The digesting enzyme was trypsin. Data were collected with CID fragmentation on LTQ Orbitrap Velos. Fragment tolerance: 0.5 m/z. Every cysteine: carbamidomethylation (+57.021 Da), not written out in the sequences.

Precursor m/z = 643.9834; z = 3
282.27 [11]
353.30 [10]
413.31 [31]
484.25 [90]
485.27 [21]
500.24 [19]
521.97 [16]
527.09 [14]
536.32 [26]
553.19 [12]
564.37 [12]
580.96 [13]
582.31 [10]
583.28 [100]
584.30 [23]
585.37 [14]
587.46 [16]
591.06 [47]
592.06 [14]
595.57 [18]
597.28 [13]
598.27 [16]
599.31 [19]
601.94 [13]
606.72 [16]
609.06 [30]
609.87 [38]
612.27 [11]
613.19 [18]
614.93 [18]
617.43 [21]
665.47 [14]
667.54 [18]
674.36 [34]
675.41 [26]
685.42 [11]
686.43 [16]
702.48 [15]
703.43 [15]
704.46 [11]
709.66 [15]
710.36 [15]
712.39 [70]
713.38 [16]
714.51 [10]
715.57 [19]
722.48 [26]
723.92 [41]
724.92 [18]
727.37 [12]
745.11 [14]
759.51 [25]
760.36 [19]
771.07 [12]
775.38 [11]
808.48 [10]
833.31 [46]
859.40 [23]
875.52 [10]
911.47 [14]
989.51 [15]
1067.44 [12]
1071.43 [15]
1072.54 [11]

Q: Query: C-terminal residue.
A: Arginine, symbol R.

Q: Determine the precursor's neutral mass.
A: First m/z − 1.00728, then × 3: 1928.928 Da.

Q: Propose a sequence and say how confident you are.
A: ILHIDFGDCFEVAMTR(+6.02) (99%)

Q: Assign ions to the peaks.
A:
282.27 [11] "y2"
353.30 [10] "unassigned"
413.31 [31] "y3"
484.25 [90] "y4"
485.27 [21] "y4+i"
500.24 [19] "unassigned"
521.97 [16] "unassigned"
527.09 [14] "unassigned"
536.32 [26] "b9^2"
553.19 [12] "unassigned"
564.37 [12] "a5"
580.96 [13] "unassigned"
582.31 [10] "unassigned"
583.28 [100] "y5"
584.30 [23] "y5+i"
585.37 [14] "unassigned"
587.46 [16] "unassigned"
591.06 [47] "unassigned"
592.06 [14] "unassigned"
595.57 [18] "unassigned"
597.28 [13] "unassigned"
598.27 [16] "unassigned"
599.31 [19] "unassigned"
601.94 [13] "unassigned"
606.72 [16] "unassigned"
609.06 [30] "unassigned"
609.87 [38] "b10^2"
612.27 [11] "unassigned"
613.19 [18] "unassigned"
614.93 [18] "unassigned"
617.43 [21] "unassigned"
665.47 [14] "b11-H2O^2"
667.54 [18] "unassigned"
674.36 [34] "b11^2"
675.41 [26] "unassigned"
685.42 [11] "unassigned"
686.43 [16] "unassigned"
702.48 [15] "unassigned"
703.43 [15] "unassigned"
704.46 [11] "unassigned"
709.66 [15] "unassigned"
710.36 [15] "unassigned"
712.39 [70] "y6"
713.38 [16] "y6+i"
714.51 [10] "unassigned"
715.57 [19] "unassigned"
722.48 [26] "unassigned"
723.92 [41] "b12^2"
724.92 [18] "unassigned"
727.37 [12] "y12^2"
745.11 [14] "unassigned"
759.51 [25] "b13^2"
760.36 [19] "unassigned"
771.07 [12] "unassigned"
775.38 [11] "unassigned"
808.48 [10] "unassigned"
833.31 [46] "unassigned"
859.40 [23] "y7"
875.52 [10] "b15^2"
911.47 [14] "b8"
989.51 [15] "unassigned"
1067.44 [12] "unassigned"
1071.43 [15] "b9"
1072.54 [11] "b9+i"

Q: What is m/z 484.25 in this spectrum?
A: The peak at m/z 484.25 is the ion y4, which here means the last 4 residues (AMTR), charge 1+.

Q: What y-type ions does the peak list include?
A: y2, y3, y4, y5, y6, y7 and y12.

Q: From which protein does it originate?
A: Serine/threonine-protein kinase mTOR (MTOR, P42345), residues 2353 to 2368.

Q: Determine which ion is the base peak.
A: m/z 583.28 is labelled y5, which refers to the last 5 residues (VAMTR), charge 1+.